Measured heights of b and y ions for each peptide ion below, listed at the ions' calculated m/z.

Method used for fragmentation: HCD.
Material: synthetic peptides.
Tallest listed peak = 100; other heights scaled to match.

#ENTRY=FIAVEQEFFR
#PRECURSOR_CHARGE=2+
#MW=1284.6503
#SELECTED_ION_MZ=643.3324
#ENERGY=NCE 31
|mz|Abund|label|
|-----|-----|-----|
|175.119|43|y(1)|
|261.160|68|b(2)|
|322.187|16|y(2)|
|332.197|37|b(3)|
|431.265|4|b(4)|
|469.256|9|y(3)|
|560.308|1|b(5)|
|569.798|2|y(9)++|
|598.298|9|y(4)|
|688.366|3|b(6)|
|726.357|26|y(5)|
|855.400|50|y(6)|
|954.468|34|y(7)|
|1025.505|100|y(8)|
|1111.546|1|b(9)|
|1138.589|1|y(9)|
END

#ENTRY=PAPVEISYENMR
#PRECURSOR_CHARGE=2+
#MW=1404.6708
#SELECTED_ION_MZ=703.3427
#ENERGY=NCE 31
|mz|Abund|label|
|-----|-----|-----|
|169.097|55|b(2)|
|175.119|16|y(1)|
|266.150|9|b(3)|
|306.159|5|y(2)|
|365.218|15|b(4)|
|420.202|12|y(3)|
|456.716|1|y(7)++|
|494.261|11|b(5)|
|549.245|12|y(4)|
|607.345|2|b(6)|
|619.298|57|y(10)++|
|654.816|3|y(11)++|
|694.377|3|b(7)|
|712.308|14|y(5)|
|799.340|73|y(6)|
|857.440|3|b(8)|
|912.424|62|y(7)|
|1041.467|100|y(8)|
|1100.526|1|b(10)|
|1140.535|26|y(9)|
|1231.566|1|b(11)|
|1237.588|52|y(10)|
|1308.625|2|y(11)|
END

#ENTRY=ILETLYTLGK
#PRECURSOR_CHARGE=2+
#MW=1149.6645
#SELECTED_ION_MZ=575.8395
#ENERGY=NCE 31
|mz|Abund|label|
|-----|-----|-----|
|147.113|100|y(1)|
|204.134|17|y(2)|
|227.175|63|b(2)|
|317.218|16|y(3)|
|356.218|6|b(3)|
|398.234|1|y(7)++|
|418.266|24|y(4)|
|570.350|1|b(5)|
|581.329|20|y(5)|
|694.413|13|y(6)|
|795.461|28|y(7)|
|924.504|67|y(8)|
|1004.566|1|b(9)|
|1037.588|27|y(9)|
END

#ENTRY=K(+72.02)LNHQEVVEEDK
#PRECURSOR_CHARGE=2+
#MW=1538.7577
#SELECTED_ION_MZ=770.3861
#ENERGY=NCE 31
|mz|Abund|label|
|-----|-----|-----|
|147.113|92|y(1)|
|262.140|100|y(2)|
|314.207|25|b(2)|
|391.182|30|y(3)|
|411.709|4|b(6)++|
|428.250|29|b(3)|
|461.243|16|b(7)++|
|488.235|2|y(8)++|
|510.777|3|b(8)++|
|520.225|47|y(4)|
|556.765|2|y(9)++|
|565.309|13|b(4)|
|613.786|34|y(10)++|
|619.293|43|y(5)|
|670.328|13|y(11)++|
|693.368|18|b(5)|
|697.333|3|b(11)++|
|718.362|12|y(6)|
|822.410|29|b(6)|
|847.404|19|y(7)|
|921.479|39|b(7)|
|975.463|21|y(8)|
|1020.547|24|b(8)|
|1112.522|12|y(9)|
|1149.590|28|b(9)|
|1226.565|26|y(10)|
|1278.632|27|b(10)|
|1339.649|3|y(11)|
|1393.659|25|b(11)|
END

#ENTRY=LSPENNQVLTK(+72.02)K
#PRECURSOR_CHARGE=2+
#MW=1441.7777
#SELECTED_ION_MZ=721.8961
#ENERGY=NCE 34
|mz|Abund|label|
|-----|-----|-----|
|147.113|24|y(1)|
|201.123|15|b(2)|
|347.229|37|y(2)|
|448.277|46|y(3)|
|561.361|50|y(4)|
|621.838|100|y(10)++|
|660.429|27|y(5)|
|665.354|5|y(11)++|
|788.488|14|y(6)|
|902.531|17|y(7)|
|1016.573|54|y(8)|
|1145.616|30|y(9)|
|1242.669|21|y(10)|
END

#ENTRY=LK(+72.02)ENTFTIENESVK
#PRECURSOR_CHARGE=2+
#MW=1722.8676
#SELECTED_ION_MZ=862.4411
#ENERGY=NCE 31
|mz|Abund|label|
|-----|-----|-----|
|147.113|24|y(1)|
|246.181|4|y(2)|
|314.207|100|b(2)|
|333.213|17|y(3)|
|443.250|41|b(3)|
|460.240|1|y(8)++|
|462.256|8|y(4)|
|510.274|1|b(8)++|
|557.293|4|b(4)|
|576.299|23|y(5)|
|641.320|4|y(11)++|
|658.341|6|b(5)|
|705.341|40|y(6)|
|805.409|6|b(6)|
|805.899|7|y(13)++|
|818.425|21|y(7)|
|906.457|2|b(7)|
|919.473|44|y(8)|
|1019.541|4|b(8)|
|1066.542|34|y(9)|
|1167.589|18|y(10)|
|1262.626|1|b(10)|
|1281.632|27|y(11)|
|1410.675|51|y(12)|
END

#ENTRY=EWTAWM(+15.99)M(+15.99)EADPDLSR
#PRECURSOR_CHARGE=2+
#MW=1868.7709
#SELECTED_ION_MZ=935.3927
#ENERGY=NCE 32
|mz|Abund|label|
|-----|-----|-----|
|175.119|23|y(1)|
|262.151|16|y(2)|
|316.129|16|b(2)|
|375.235|21|y(3)|
|387.193|6|y(7)++|
|417.177|14|b(3)|
|488.214|5|b(4)|
|490.262|3|y(4)|
|587.315|100|y(5)|
|598.750|5|y(10)++|
|674.293|2|b(5)|
|691.789|4|y(11)++|
|702.342|20|y(6)|
|727.308|1|y(12)++|
|773.379|17|y(7)|
|777.832|2|y(13)++|
|821.329|3|b(6)|
|870.871|1|y(14)++|
|902.421|11|y(8)|
|1049.457|19|y(9)|
|1097.407|1|b(8)|
|1196.492|17|y(10)|
|1283.471|1|b(10)|
|1382.572|2|y(11)|
|1453.609|2|y(12)|
|1554.656|2|y(13)|
END

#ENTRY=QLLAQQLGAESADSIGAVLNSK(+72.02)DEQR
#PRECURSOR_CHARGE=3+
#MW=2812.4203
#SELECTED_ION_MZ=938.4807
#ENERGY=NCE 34
|mz|Abund|label|
|-----|-----|-----|
|175.119|100|y(1)|
|242.150|42|b(2)|
|355.234|17|b(3)|
|834.395|19|y(6)|
|948.438|46|y(7)|
|1061.522|62|y(8)|
|1231.628|23|y(10)|
|1288.649|44|y(11)|
END

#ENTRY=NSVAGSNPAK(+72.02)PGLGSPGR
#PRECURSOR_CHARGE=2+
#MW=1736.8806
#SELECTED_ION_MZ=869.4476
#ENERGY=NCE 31
|mz|Abund|label|
|-----|-----|-----|
|175.119|9|y(1)|
|202.082|16|b(2)|
|232.140|2|y(2)|
|301.151|25|b(3)|
|329.193|13|y(3)|
|372.188|7|b(4)|
|416.225|4|y(4)|
|473.247|8|y(5)|
|516.241|2|b(6)|
|554.809|7|y(11)++|
|586.331|3|y(6)|
|630.284|2|b(7)|
|643.352|1|y(7)|
|719.376|2|y(15)++|
|727.337|1|b(8)|
|740.405|100|y(8)|
|798.374|8|b(9)|
|812.426|1|y(17)++|
|940.521|12|y(9)|
|998.490|2|b(10)|
|1011.558|4|y(10)|
|1108.611|40|y(11)|
|1222.654|6|y(12)|
|1309.686|2|y(13)|
|1366.707|12|y(14)|
|1437.745|21|y(15)|
END

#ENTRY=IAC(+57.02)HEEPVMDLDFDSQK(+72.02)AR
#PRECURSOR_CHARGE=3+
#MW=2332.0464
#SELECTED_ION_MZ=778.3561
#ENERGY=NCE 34
|mz|Abund|label|
|-----|-----|-----|
|175.119|100|y(1)|
|185.128|20|b(2)|
|246.156|22|y(2)|
|446.272|16|y(3)|
|574.331|14|y(4)|
|661.363|76|y(5)|
|776.390|68|y(6)|
|923.458|64|y(7)|
|1038.485|79|y(8)|
|1151.569|15|y(9)|
|1266.596|24|y(10)|
|1397.637|11|y(11)|
END

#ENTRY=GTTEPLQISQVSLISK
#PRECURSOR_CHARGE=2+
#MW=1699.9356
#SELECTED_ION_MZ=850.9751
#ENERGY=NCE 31
|mz|Abund|label|
|-----|-----|-----|
|147.113|100|y(1)|
|159.076|29|b(2)|
|234.145|82|y(2)|
|260.124|12|b(3)|
|347.229|37|y(3)|
|460.313|12|y(4)|
|547.345|74|y(5)|
|599.304|19|b(6)|
|646.413|13|y(6)|
|656.895|37|y(12)++|
|721.417|7|y(13)++|
|727.362|26|b(7)|
|774.472|12|y(7)|
|840.446|13|b(8)|
|861.504|89|y(8)|
|927.478|1|b(9)|
|974.588|67|y(9)|
|1055.537|2|b(10)|
|1102.647|48|y(10)|
|1154.605|2|b(11)|
|1215.731|27|y(11)|
|1241.637|4|b(12)|
|1312.783|71|y(12)|
|1467.805|7|b(14)|
END

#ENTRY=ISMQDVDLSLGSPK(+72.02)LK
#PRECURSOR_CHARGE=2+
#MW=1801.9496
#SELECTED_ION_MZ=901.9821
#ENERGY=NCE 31
|mz|Abund|label|
|-----|-----|-----|
|147.113|23|y(1)|
|201.123|14|b(2)|
|260.197|6|y(2)|
|332.164|4|b(3)|
|460.222|4|b(4)|
|460.313|3|y(3)|
|557.366|53|y(4)|
|575.249|11|b(5)|
|644.398|18|y(5)|
|674.318|5|b(6)|
|701.419|38|y(6)|
|772.387|2|b(14)++|
|789.345|7|b(7)|
|814.503|15|y(7)|
|845.440|2|y(15)++|
|901.535|94|y(8)|
|902.429|100|b(8)|
|1014.619|6|y(9)|
|1102.545|1|b(10)|
|1129.646|6|y(10)|
|1228.715|1|y(11)|
|1343.651|1|b(13)|
END

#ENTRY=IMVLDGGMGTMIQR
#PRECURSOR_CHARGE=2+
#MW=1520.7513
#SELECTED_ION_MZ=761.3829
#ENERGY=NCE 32
|mz|Abund|label|
|-----|-----|-----|
|175.119|25|y(1)|
|245.132|100|b(2)|
|303.178|8|y(2)|
|344.200|32|b(3)|
|416.262|7|y(3)|
|447.220|1|y(8)++|
|547.302|6|y(4)|
|572.311|2|b(5)|
|589.786|2|y(11)++|
|648.350|7|y(5)|
|686.354|3|b(7)|
|704.841|7|y(13)++|
|705.371|23|y(6)|
|836.412|13|y(7)|
|893.433|6|y(8)|
|950.455|39|y(9)|
|1065.482|49|y(10)|
|1178.566|46|y(11)|
|1277.634|17|y(12)|
|1347.647|1|b(13)|
|1408.675|1|y(13)|
END